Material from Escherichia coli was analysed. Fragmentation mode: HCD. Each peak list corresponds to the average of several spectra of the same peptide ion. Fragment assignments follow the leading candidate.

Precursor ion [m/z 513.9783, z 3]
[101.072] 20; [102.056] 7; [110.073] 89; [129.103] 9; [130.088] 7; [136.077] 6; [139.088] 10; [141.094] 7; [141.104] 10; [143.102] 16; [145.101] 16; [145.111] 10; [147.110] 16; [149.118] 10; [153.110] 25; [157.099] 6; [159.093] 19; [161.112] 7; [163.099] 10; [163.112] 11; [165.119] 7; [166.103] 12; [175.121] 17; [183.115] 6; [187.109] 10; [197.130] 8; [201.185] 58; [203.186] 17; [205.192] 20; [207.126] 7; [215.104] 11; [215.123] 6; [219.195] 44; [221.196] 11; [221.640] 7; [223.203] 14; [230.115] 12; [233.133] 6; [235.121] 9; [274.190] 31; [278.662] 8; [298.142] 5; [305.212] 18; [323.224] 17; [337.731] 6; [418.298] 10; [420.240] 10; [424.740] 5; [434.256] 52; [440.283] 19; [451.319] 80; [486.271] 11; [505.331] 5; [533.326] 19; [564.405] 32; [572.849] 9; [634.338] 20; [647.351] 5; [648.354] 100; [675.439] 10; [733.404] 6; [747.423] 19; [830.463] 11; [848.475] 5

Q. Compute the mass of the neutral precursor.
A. From (m/z − 1.00728) × 3 we get 1538.913 Da.

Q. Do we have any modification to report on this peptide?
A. Modified: yes (an iTRAQ 8-plex tag on the N-terminus and an iTRAQ 8-plex tag on K8).

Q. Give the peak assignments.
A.
b3+	648.354
y1+	451.319
b1+	434.256
y2+	564.405
y2-NH3++	274.190
Q immonium	101.072
b4+	747.423
b2+	533.326
whole tag	305.212
b5-H2O+	830.463
y3-NH3+	675.439
E immonium	102.056
b5+	848.475
a2+	505.331

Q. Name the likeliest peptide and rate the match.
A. [+304.2054]-EVDVTQLK[+304.2054] [very high]